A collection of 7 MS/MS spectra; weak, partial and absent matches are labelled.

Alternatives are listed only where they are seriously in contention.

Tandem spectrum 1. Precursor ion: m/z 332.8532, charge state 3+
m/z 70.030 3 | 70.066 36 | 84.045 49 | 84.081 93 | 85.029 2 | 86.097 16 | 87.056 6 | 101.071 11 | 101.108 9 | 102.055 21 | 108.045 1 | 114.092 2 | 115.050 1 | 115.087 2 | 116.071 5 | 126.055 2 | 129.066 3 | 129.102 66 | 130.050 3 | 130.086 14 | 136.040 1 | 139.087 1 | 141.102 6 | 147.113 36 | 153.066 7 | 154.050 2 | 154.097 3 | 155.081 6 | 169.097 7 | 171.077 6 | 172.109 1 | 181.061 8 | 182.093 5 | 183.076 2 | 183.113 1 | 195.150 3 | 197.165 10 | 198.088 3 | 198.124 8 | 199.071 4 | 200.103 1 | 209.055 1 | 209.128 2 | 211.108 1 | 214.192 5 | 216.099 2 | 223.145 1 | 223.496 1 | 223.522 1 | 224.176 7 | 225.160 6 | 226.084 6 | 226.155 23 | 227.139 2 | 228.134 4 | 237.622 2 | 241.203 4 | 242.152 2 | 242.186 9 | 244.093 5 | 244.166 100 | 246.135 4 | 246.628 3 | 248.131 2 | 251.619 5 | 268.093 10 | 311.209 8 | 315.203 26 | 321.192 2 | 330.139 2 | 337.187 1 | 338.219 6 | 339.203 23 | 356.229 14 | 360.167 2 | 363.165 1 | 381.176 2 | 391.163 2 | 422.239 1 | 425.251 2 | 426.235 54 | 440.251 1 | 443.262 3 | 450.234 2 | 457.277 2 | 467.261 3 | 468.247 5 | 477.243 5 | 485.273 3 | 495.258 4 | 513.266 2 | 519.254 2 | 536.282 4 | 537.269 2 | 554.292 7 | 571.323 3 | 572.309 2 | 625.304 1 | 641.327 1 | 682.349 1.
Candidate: not identified

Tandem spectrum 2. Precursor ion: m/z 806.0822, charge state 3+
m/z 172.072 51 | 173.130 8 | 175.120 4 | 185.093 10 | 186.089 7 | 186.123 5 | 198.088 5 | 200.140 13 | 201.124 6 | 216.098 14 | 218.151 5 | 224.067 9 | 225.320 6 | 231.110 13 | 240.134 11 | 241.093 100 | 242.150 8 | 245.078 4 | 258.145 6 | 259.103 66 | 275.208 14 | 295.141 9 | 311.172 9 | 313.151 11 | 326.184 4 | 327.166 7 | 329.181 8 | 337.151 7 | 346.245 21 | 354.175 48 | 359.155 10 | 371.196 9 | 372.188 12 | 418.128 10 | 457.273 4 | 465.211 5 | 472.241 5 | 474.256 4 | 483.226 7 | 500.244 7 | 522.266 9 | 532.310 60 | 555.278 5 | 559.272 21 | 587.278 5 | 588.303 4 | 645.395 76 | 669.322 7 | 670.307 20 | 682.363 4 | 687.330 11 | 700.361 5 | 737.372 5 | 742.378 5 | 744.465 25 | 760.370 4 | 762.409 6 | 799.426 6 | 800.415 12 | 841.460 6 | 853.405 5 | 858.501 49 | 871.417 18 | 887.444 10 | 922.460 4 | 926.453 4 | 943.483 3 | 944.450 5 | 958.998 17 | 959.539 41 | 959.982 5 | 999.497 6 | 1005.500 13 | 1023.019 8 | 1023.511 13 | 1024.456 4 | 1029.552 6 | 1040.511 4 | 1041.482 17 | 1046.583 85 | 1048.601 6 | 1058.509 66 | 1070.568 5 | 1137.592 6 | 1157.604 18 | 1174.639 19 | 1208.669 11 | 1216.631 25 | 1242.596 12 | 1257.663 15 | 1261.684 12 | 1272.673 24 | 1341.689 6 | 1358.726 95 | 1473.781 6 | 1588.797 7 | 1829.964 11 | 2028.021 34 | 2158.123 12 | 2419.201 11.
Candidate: NGSIQSLKDDPSQSTNVLGEAKK 75%
Peak identities: 172.07 (b2), 173.13 (internal-SI-CO), 185.09 (internal-PS), 198.09 (internal-QS-H2O), 200.14 (internal-AK), 201.12 (internal-SI), 216.10 (internal-QS), 231.11 (a3), 241.09 (b3-H2O), 242.15 (internal-IQ), 258.15 (y5-NH3++), 259.10 (b3), 275.21 (y2), 295.14 (internal-PSQ-H2O), 311.17 (internal-SIQ-H2O), 313.15 (internal-PSQ), 329.18 (internal-SIQ), 346.25 (y3), 354.18 (b4-H2O), 359.16 (internal-KDD), 372.19 (b4), 457.27 (y4-H2O), 472.24 (b9++), 483.23 (b5-NH3), 500.24 (b5), 532.31 (y5), 587.28 (b6), 645.40 (y6), 700.36 (b7), 737.37 (y14++), 744.47 (y7), 800.42 (precursor-NH3+++), 858.50 (y8), 926.45 (b9-NH3), 943.48 (b9), 959.00 (y18++), 959.54 (y9), 1023.02 (y19++), 1029.55 (y10-NH3), 1040.51 (b10-H2O), 1041.48 (b10-NH3), 1046.58 (y10), 1058.51 (b10), 1070.57 (y20-H2O++), 1157.60 (y11-NH3), 1174.64 (y11), 1242.60 (b12), 1261.68 (y12), 1341.69 (y13-NH3), 1358.73 (y13), 1588.80 (y15), 1829.96 (y17), 2028.02 (y19-NH3), 2158.12 (y20)

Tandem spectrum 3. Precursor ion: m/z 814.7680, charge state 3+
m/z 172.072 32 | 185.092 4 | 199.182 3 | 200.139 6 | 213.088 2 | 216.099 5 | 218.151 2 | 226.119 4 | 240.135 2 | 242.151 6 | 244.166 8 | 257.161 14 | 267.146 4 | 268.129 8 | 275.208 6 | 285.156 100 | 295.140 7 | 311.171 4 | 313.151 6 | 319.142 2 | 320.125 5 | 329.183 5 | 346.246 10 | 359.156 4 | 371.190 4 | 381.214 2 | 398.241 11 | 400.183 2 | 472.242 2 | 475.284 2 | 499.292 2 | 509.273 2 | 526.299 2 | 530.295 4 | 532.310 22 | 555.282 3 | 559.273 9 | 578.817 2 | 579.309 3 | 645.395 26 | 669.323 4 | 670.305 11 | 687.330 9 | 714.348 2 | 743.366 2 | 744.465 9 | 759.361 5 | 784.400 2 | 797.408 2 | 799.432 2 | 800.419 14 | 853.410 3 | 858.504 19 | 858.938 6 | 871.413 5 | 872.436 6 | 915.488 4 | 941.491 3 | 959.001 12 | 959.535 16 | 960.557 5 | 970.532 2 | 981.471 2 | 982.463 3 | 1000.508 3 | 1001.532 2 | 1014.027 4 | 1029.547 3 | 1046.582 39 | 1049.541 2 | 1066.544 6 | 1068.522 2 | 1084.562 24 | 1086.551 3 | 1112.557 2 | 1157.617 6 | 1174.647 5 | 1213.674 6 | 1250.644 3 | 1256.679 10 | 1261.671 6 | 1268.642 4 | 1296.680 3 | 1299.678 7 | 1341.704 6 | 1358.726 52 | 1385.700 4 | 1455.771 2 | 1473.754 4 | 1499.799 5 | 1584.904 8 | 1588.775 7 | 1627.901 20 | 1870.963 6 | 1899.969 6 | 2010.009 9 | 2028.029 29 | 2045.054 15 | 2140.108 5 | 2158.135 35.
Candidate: NGLIQSLKDDPSQSTNVLGEAKK 75%
Peak identities: 172.07 (b2), 185.09 (internal-PS), 200.14 (internal-AK), 213.09 (internal-DP), 216.10 (internal-QS), 242.15 (internal-IQ), 257.16 (a3), 267.15 (b3-H2O), 268.13 (b3-NH3), 275.21 (y2), 285.16 (b3), 295.14 (internal-PSQ-H2O), 311.17 (internal-IQS-H2O), 313.15 (internal-PSQ), 329.18 (internal-IQS), 346.25 (y3), 359.16 (internal-KDD), 371.19 (internal-LGEA), 381.21 (b4-NH3), 398.24 (b4), 400.18 (internal-PSQS), 472.24 (internal-LKDD), 475.28 (y4), 509.27 (b5-NH3), 526.30 (b5), 532.31 (y5), 578.82 (y11-H2O++), 579.31 (y11-NH3++), 645.40 (y6), 744.47 (y7), 858.50 (y8), 858.94 (y16++), 915.49 (y17++), 959.00 (y18++), 1014.03 (y19-H2O++), 1029.55 (y10-NH3), 1046.58 (y10), 1066.54 (b10-H2O), 1084.56 (b10), 1157.62 (y11-NH3), 1174.65 (y11), 1250.64 (b12-H2O), 1261.67 (y12), 1268.64 (b12), 1341.70 (y13-NH3), 1358.73 (y13), 1473.75 (y14), 1588.78 (y15), 1899.97 (y18-NH3), 2028.03 (y19-NH3), 2045.05 (y19), 2140.11 (y20-H2O), 2158.14 (y20)

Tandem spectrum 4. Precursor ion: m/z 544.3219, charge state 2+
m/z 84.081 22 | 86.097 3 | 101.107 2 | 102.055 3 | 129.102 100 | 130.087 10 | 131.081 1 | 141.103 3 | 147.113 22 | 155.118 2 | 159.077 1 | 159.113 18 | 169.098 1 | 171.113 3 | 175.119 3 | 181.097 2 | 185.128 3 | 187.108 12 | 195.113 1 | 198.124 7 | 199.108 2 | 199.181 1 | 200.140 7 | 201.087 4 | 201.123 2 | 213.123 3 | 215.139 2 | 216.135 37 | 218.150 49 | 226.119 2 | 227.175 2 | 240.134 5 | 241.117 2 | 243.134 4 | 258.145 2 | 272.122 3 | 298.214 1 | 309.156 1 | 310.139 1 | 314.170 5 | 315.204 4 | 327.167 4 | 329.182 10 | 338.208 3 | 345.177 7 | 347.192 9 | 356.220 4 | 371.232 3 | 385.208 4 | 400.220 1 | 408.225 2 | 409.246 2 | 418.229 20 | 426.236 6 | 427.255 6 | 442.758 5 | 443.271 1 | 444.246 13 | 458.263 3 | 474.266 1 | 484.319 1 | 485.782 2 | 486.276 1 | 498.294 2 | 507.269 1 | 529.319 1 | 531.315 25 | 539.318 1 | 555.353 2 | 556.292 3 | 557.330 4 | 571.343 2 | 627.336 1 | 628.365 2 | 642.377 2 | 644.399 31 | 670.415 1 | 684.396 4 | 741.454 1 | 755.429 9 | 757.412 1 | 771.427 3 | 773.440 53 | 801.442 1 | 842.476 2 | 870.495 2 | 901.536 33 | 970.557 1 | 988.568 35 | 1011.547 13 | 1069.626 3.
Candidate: VSKEILAEAK 99%
Peak identities: 84.08 (imm(K-NH3)), 86.10 (imm(L/I)), 101.11 (imm(K)), 102.06 (imm(E)), 129.10 (y1-H2O), 130.09 (y1-NH3), 147.11 (y1), 159.11 (a2), 169.10 (b2-H2O), 185.13 (internal-LA), 187.11 (b2), 198.12 (internal-SK-H2O), 199.18 (internal-IL-CO), 200.14 (y2-H2O), 201.09 (internal-AE), 201.12 (y2-NH3), 215.14 (internal-EI-CO), 216.14 (internal-SK), 218.15 (y2), 227.18 (internal-IL), 240.13 (internal-KE-H2O), 243.13 (internal-EI), 258.15 (internal-KE), 272.12 (internal-AEA), 298.21 (internal-ILA), 314.17 (internal-LAE), 315.20 (b3), 327.17 (internal-SKE-H2O), 329.18 (y3-H2O), 338.21 (internal-EIL-H2O), 345.18 (internal-SKE), 347.19 (y3), 356.22 (internal-EIL), 371.23 (b7++), 385.21 (internal-LAEA), 400.22 (y4-H2O), 418.23 (y4), 426.24 (b4-H2O), 427.26 (internal-EILA), 442.76 (y8-NH3++), 444.25 (b4), 458.26 (internal-SKEI), 485.78 (y9-H2O++), 486.28 (y9-NH3++), 531.32 (y5), 539.32 (b5-H2O), 557.33 (b5), 644.40 (y6), 670.42 (b6), 741.45 (b7), 755.43 (y7-H2O), 773.44 (y7), 870.50 (b8), 901.54 (y8), 970.56 (y9-H2O), 988.57 (y9)

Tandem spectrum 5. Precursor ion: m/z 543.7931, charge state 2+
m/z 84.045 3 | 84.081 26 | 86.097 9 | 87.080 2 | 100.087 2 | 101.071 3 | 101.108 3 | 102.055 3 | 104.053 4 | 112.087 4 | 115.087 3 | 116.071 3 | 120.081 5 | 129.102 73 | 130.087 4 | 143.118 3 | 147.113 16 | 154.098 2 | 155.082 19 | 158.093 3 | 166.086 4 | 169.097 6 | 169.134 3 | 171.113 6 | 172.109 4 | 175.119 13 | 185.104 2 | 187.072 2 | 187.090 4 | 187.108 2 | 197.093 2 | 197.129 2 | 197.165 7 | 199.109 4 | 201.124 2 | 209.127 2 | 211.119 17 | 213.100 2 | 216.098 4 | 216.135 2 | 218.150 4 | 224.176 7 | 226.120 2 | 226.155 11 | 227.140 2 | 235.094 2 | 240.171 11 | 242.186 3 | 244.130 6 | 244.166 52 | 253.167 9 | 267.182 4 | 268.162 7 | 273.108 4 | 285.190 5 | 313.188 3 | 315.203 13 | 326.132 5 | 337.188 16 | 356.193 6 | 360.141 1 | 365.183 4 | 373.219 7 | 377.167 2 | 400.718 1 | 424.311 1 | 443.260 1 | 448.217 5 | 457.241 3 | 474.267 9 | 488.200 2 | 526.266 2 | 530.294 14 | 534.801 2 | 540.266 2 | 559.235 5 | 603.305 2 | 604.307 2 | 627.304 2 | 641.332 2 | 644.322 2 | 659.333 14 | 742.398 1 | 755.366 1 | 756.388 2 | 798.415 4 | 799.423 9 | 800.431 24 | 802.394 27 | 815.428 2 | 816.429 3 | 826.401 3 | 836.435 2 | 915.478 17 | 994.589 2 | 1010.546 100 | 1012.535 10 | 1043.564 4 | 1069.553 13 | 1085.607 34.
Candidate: (carb)-KVADGSLEPK 35%
Peak identities: 84.05 (imm(E-H2O)), 84.08 (imm(K-NH3)), 86.10 (imm(L/I)), 101.11 (imm(K)), 102.06 (imm(E)), 129.10 (y1-H2O), 130.09 (y1-NH3), 147.11 (y1), 172.11 (b1), 226.16 (y2-H2O), 227.14 (y2-NH3), 244.17 (y2), 253.17 (b2-H2O), 457.24 (b4), 826.40 (b8-NH3), 915.48 (y9)

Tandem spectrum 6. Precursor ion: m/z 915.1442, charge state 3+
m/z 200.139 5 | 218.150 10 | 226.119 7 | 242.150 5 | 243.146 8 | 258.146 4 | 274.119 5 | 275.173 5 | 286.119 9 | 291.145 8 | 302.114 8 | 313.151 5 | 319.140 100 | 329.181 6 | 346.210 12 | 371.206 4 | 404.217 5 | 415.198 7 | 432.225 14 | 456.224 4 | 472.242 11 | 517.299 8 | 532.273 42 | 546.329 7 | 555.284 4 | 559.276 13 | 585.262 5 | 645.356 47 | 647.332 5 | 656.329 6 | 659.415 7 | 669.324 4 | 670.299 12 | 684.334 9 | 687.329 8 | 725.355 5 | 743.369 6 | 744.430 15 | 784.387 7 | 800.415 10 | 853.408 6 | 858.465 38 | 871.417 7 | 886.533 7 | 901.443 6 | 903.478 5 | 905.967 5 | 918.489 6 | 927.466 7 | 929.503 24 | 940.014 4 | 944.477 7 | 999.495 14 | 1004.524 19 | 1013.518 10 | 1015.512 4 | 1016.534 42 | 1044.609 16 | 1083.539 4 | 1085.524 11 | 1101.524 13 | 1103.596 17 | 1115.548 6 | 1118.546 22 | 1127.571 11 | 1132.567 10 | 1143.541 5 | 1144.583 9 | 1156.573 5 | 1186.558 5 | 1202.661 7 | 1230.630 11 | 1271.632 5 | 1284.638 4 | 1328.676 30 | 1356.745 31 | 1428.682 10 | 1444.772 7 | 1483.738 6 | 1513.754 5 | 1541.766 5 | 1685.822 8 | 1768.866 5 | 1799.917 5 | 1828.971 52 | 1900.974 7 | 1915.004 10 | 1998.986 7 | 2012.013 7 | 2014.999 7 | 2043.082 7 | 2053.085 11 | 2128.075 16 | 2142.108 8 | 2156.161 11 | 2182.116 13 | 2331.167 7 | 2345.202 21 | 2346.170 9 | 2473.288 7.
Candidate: (carb)-INKYESSPSHIELVVTEKEEAVAK 25%; alternatively INK(carb)YESSPSHIELVVTEKEEAVAK 10%
These differ only in where the modification sits.
Peak identities for the first candidate: 200.14 (y2-H2O), 218.15 (y2), 243.15 (a2), 517.30 (y5), 585.26 (b10-NH3++), 903.48 (y8), 940.01 (y17++), 1004.52 (y9), 1103.60 (y10), 1186.56 (b10), 1202.66 (y11), 1428.68 (b12), 1444.77 (y13), 1541.77 (b13), 2053.09 (y19), 2182.12 (y20), 2345.20 (y21), 2473.29 (y22)

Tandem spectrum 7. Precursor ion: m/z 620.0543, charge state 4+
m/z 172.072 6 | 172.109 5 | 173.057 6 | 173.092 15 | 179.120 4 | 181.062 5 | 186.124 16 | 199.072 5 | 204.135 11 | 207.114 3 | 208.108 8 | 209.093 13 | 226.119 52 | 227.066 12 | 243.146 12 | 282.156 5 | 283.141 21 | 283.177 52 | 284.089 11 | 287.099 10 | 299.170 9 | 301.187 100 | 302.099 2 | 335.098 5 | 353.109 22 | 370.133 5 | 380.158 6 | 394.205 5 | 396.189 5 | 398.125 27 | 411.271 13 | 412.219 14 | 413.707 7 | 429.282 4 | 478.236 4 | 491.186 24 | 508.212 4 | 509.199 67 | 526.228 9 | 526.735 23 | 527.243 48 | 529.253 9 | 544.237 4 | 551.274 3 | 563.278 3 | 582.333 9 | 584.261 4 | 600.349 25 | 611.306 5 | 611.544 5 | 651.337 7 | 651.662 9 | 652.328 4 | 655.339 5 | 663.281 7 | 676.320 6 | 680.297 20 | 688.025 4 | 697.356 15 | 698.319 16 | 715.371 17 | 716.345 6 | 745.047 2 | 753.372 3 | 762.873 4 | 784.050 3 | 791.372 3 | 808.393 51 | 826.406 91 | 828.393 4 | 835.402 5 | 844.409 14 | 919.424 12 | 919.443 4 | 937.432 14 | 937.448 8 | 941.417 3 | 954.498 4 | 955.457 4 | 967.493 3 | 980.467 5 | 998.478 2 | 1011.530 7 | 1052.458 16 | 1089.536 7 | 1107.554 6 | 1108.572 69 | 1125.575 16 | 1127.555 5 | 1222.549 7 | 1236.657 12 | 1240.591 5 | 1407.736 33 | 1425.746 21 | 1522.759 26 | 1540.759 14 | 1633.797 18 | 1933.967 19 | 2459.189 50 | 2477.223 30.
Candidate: no confident match

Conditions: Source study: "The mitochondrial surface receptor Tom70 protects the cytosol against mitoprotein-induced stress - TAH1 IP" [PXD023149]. Sample: Saccharomyces cerevisiae. The study examines how the mitochondrial outer membrane receptor Tom70 recruits cytosolic chaperones and protects the cytosol from mitochondrial precursor stress. This dataset is a GFP-Trap co-immunoprecipitation of a Tah1-related bait from yeast lysates analysed by LC-MS/MS to identify interaction partners. The enzyme used for digestion was trypsin. Analysis was carried out on Q Exactive HF. Where isotope peaks gave a fragment's charge, it was converted to its singly charged m/z.